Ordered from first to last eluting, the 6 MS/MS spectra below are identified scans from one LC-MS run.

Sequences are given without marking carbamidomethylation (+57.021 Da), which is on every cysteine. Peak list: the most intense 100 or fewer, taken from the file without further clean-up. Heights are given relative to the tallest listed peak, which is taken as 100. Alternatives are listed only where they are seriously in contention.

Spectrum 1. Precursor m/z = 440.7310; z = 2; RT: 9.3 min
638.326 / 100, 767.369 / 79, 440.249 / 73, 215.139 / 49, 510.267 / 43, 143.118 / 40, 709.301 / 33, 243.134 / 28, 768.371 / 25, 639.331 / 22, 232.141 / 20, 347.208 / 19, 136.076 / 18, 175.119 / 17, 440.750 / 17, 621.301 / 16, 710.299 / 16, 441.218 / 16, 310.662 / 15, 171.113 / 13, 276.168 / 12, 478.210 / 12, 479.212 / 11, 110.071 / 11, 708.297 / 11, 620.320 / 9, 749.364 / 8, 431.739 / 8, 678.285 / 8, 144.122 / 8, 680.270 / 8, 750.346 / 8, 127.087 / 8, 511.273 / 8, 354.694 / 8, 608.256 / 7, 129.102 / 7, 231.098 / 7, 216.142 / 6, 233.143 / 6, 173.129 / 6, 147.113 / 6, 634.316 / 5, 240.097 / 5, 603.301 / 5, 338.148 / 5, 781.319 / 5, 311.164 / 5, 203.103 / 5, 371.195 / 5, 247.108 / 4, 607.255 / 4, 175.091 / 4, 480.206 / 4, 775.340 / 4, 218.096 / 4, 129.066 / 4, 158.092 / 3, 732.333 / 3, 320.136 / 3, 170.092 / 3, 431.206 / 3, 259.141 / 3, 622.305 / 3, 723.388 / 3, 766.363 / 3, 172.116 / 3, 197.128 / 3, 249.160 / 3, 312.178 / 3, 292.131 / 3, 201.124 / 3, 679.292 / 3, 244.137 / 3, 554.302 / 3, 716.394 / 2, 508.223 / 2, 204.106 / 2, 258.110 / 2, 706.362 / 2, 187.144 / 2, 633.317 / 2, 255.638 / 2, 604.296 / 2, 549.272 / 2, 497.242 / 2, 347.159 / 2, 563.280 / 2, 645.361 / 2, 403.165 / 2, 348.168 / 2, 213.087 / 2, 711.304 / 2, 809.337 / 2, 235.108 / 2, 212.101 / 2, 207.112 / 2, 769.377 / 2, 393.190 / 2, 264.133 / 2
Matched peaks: y1 175.119; y2 276.168; y3 347.208; y4 510.267; y4^2+ 255.638; y5 638.326; y6 767.369; b2 243.134; b3 371.195; y1-NH3 158.092; y2-NH3 259.141; y5-H2O 620.320; y5-NH3 621.301; y5-H2O^2+ 310.662; y6-H2O 749.364; y6-NH3 750.346; a2 215.139; internal-YA-CO 207.112; internal-YA 235.108; internal-EQ-H2O 240.097; internal-EQ 258.110; internal-QY-CO 264.133; internal-QY 292.131; imm. Y 136.076; a2 isotope 216.142; b2 isotope 244.137; y5-H2O^2+ isotope 311.164; y4 isotope 511.273; y5-NH3 isotope 622.305; y5 isotope 639.331; y6 isotope 768.371; y6 2nd isotope 769.377
Possible identities:
1) IEQYATR (0.99)
Species: Mus musculus

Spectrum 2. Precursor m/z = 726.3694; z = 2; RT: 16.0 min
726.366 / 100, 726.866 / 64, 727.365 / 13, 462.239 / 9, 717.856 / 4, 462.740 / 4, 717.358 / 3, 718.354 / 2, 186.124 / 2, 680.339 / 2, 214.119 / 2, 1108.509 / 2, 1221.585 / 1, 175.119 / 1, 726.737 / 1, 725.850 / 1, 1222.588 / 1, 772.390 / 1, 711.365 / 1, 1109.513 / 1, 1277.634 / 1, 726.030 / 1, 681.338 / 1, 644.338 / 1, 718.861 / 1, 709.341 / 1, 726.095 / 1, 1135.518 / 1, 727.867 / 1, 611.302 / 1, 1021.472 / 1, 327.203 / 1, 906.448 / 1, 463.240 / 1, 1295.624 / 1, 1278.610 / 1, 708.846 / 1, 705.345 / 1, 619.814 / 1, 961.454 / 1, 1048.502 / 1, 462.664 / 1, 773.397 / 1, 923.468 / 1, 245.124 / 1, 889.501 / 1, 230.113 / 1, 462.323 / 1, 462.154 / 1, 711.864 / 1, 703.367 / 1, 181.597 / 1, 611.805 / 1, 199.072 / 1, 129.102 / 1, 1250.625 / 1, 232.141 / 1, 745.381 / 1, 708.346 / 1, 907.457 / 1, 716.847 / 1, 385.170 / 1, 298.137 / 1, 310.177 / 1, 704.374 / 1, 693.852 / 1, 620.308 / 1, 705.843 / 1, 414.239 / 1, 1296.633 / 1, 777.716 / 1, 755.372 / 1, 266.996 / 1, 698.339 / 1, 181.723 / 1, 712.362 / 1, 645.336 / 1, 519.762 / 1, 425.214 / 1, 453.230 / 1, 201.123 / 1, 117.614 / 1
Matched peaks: y1 175.119; y3 425.214; y6 680.339; y8 923.468; y8^2+ 462.239; y11^2+ 619.814; b2 214.119; b3 327.203; b4 414.239; b7 772.390; y2-NH3 245.124; y8-NH3 906.448; y8-H2O^2+ 453.230; y9-NH3 1021.472; y10-NH3 1108.509; y11-NH3 1221.585; y11-NH3^2+ 611.302; b3-NH3 310.177; b7-NH3 755.372; a2 186.124; parent-H2O^2+ 717.358; parent-NH3^2+ 717.856; parent^2+ 726.366; internal-LS 201.123; y8^2+ isotope 462.740; y8^2+ 2nd isotope 463.240; y11-NH3^2+ isotope 611.805; y6 isotope 681.338; parent-NH3^2+ isotope 718.354; parent-NH3^2+ 2nd isotope 718.861; parent^2+ isotope 726.866; parent^2+ 2nd isotope 727.365; parent^2+ 3rd isotope 727.867; b7 isotope 773.397; y8-NH3 isotope 907.457; y10-NH3 isotope 1109.513; y11-NH3 isotope 1222.588
Possible identities:
1) NVLSDSRPASYSR (0.99)
Species: Mus musculus

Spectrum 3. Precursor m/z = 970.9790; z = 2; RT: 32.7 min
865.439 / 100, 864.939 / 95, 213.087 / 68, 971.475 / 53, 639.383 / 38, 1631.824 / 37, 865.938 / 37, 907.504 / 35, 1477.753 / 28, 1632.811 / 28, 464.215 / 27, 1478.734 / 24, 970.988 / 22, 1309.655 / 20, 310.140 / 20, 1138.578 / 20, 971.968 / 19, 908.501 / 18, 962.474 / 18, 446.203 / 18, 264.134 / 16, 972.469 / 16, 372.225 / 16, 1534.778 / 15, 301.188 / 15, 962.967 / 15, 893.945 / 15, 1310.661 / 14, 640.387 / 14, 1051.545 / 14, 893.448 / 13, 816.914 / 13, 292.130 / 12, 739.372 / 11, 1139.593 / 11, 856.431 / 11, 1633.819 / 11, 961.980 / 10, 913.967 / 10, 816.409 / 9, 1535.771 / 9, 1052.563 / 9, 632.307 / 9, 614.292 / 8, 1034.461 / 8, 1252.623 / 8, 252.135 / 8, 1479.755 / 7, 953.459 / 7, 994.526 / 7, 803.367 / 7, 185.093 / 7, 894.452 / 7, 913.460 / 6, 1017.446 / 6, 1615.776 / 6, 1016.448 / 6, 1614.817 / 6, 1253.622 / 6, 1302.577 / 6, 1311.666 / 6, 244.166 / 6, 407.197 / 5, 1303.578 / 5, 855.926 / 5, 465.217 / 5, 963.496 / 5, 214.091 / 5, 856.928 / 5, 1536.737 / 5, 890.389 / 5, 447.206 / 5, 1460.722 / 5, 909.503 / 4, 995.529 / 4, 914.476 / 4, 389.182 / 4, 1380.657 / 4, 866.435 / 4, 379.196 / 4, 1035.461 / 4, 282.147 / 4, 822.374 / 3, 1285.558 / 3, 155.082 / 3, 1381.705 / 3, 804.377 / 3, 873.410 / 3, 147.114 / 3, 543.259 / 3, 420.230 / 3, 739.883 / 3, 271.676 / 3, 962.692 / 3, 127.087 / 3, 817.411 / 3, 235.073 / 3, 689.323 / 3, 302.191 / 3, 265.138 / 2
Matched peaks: y1 147.114; y3 407.197; y4 464.215; y9 962.474; y13 1460.722; b13 1477.753; b13^2+ 739.372; b14 1534.778; y3-H2O 389.182; y4-H2O 446.203; y6-NH3 689.323; y8-H2O 816.409; parent-H2O^2+ 961.980; parent^2+ 970.988; y4-H2O isotope 447.206; y4 isotope 465.217; y8-H2O isotope 817.411; b14 isotope 1535.771
Possible identities:
1) VFPHPNRMQAGEIGEMK (0.90)
Species: Mus musculus

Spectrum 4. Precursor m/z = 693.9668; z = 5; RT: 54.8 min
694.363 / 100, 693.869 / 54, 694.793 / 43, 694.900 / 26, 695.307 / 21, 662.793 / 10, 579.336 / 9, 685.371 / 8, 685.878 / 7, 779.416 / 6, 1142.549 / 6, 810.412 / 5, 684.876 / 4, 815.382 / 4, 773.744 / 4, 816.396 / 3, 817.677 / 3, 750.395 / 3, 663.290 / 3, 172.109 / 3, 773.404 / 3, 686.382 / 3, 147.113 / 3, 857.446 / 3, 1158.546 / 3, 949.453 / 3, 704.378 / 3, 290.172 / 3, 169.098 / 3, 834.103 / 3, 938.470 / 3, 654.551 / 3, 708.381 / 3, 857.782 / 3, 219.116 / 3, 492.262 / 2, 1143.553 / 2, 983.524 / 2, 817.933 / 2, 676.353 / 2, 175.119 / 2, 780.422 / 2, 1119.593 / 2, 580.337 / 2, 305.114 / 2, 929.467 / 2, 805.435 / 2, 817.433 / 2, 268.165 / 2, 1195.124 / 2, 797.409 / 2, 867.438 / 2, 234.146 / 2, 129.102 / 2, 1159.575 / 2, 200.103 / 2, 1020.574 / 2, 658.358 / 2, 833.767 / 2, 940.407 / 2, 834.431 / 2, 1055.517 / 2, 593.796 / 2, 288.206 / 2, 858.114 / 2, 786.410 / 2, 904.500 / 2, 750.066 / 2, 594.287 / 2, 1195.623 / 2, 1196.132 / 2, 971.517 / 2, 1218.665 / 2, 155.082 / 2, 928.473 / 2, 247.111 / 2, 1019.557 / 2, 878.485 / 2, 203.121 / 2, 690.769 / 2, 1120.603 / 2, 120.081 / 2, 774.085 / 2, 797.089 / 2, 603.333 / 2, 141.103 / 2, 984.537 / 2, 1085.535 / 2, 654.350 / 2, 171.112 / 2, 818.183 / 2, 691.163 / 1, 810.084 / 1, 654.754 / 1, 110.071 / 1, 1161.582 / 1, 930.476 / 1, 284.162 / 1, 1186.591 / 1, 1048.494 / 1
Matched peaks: y1 175.119; y2 288.206; y5 579.336; y5^2+ 290.172; y6 708.381; y7 779.416; y8 878.485; y10 1020.574; y13^2+ 603.333; b2 200.103; b24^3+ 773.404; y17-NH3^2+ 817.933; a2 172.109; internal-PGL 268.165; imm. H 110.071; y5 isotope 580.337; b24^3+ isotope 773.744; b24^3+ 2nd isotope 774.085; y7 isotope 780.422
Possible identities:
1) QAPTASPASSAGHAVEVRPGLYLGGAAAVAEPGHLR (0.90)
Species: Mus musculus

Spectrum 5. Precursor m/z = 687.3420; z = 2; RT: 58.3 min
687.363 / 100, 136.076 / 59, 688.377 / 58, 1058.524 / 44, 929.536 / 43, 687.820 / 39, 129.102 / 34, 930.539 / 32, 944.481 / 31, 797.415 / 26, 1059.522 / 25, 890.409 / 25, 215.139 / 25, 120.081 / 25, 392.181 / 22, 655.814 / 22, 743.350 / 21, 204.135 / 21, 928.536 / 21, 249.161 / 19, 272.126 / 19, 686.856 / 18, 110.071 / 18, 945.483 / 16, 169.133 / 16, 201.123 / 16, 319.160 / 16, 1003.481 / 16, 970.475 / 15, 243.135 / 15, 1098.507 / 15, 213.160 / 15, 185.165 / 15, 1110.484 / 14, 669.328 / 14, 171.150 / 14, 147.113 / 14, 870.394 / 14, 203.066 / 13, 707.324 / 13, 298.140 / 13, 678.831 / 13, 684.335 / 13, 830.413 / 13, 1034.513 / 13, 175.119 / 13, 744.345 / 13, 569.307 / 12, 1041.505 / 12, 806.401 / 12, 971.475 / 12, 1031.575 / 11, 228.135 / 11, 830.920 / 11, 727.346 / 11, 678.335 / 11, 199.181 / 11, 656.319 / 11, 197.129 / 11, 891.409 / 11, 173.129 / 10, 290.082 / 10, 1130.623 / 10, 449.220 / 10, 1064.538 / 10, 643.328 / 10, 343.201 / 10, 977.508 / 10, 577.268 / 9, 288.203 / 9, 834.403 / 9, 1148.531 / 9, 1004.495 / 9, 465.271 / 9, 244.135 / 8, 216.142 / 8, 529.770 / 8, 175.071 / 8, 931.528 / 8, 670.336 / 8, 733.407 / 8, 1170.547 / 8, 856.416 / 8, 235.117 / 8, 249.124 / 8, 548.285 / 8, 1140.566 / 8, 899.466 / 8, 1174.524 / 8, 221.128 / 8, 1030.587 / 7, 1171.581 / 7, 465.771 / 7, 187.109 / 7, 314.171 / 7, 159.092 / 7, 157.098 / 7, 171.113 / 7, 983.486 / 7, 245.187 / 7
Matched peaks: y1 147.113; y6 727.346; y7 890.409; y8 1003.481; b2 157.098; b3 272.126; a2 129.102; parent-H2O^2+ 678.335; parent-NH3^2+ 678.831; imm. Y 136.076; y7 isotope 891.409
Possible identities:
1) GVDVLYGYCSLK (0.99)
Species: Mus musculus

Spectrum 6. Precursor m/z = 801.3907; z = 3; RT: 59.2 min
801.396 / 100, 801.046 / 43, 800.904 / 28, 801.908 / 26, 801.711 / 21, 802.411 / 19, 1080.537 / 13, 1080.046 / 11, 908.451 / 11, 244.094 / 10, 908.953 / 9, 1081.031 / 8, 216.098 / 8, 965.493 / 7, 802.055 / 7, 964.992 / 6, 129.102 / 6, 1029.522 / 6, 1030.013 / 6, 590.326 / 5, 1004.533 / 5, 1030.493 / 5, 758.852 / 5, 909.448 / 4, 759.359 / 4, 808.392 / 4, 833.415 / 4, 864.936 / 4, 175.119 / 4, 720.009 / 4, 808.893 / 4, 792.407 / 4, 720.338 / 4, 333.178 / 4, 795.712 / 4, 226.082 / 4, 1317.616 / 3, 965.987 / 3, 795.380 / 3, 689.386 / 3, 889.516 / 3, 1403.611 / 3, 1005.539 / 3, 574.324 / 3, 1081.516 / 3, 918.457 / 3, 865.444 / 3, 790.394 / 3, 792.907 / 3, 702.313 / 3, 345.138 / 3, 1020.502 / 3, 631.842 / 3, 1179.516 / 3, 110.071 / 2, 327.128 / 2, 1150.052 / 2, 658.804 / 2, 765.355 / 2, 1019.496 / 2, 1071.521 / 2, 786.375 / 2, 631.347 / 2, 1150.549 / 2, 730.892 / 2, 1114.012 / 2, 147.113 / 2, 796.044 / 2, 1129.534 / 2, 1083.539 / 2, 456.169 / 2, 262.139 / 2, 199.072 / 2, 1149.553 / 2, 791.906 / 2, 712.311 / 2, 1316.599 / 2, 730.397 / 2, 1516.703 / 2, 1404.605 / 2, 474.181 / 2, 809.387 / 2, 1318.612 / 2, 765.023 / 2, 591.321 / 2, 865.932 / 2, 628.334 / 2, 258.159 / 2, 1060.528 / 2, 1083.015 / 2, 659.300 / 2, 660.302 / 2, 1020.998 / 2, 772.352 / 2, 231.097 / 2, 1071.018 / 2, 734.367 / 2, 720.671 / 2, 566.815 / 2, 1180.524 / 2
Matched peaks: y1 147.113; y2 262.139; y3 333.178; y6 574.324; y8 790.394; y10 918.457; y11 1019.496; y12 1179.516; y13 1316.599; y13^2+ 658.804; y14 1403.611; y14^2+ 702.313; y15 1516.703; y15^2+ 758.852; y16^2+ 808.392; y17^2+ 864.936; y18^2+ 908.451; y19^2+ 964.992; y20^2+ 1029.522; y21^2+ 1080.046; b2 244.094; b3 345.138; b4 474.181; b21^2+ 1071.018; y1-H2O 129.102; y20-H2O^2+ 1020.502; b2-H2O 226.082; b3-H2O 327.128; b4-H2O 456.169; a2 216.098; parent-H2O^3+ 795.380; internal-ET 231.097; imm. H 110.071; y13^2+ isotope 659.300; y15^2+ isotope 759.359; parent-H2O^3+ isotope 795.712; parent-H2O^3+ 2nd isotope 796.044; y16^2+ isotope 808.893; y17^2+ isotope 865.444; y18^2+ isotope 908.953; y18^2+ 2nd isotope 909.448; y19^2+ isotope 965.493; y19^2+ 2nd isotope 965.987; y20-H2O^2+ isotope 1020.998; b21^2+ isotope 1071.521; y12 isotope 1180.524; y14 isotope 1404.605
Possible identities:
1) NETELSLVLSHCTGATDGAIADK (0.99)
Species: Mus musculus

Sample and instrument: Material from Mus musculus was analysed. Sample conditions: material: primary myoblasts; genotype: floxed control (Tnf flox); time: 2 days differentiation; extract: nuclear protein fraction. The protease here was trypsin. MS/MS on Orbitrap Exploris 480, fragmentation by HCD.